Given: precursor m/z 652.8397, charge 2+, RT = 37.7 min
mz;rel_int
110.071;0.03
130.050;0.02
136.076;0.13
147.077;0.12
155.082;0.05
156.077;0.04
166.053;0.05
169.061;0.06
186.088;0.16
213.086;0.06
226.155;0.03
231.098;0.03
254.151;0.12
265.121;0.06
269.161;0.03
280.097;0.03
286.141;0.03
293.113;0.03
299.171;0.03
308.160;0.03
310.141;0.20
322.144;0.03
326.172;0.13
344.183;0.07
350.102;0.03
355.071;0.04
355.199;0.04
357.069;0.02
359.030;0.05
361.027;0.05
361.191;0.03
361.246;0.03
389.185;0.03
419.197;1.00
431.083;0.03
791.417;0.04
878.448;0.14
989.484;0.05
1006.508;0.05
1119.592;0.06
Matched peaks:
361.25,y3 +TIK
791.42,y7
878.45,y8 +S
1006.51,y9 +Q
1119.59,y10 +L
186.09,b2 +GQ
299.17,b3 +L
344.18,y6-NH3++
989.48,y9-NH3
169.06,b2-NH3
Interpretation: GQLQSSDEVTIK
ID confidence: good, 90%
Competing matches: n/a
Theoretical neutral mass: 1303.6620 Da
Mass error: +2.2 ppm
Bonds covered: 5 of 11
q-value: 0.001
Protein match: Protein TFG (tfg, Q6P0G5)
Position in protein: 46-57
Precursor neutral mass: 1303.665 Da

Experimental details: Sample species: Danio rerio. The sample: material: gut; genotype: wild type. Protease: trypsin. MS2 spectra: HCD, acquired on Orbitrap Exploris 480.